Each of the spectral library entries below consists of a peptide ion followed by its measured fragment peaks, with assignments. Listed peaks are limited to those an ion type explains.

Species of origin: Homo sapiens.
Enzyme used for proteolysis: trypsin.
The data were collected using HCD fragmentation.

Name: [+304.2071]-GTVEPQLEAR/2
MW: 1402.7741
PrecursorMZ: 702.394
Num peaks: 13
158.09 31 y1-NH3
175.12 92 y1
246.16 60 y2
305.21 65 intact tag
339.20 15 PQL internal
463.28 16 b2
468.24 15 EPQL internal
562.35 28 b3
691.39 95 b4
696.36 18 y6-NH3
713.39 100 y6
916.51 19 b6
1158.63 11 b8
Match probability: 99%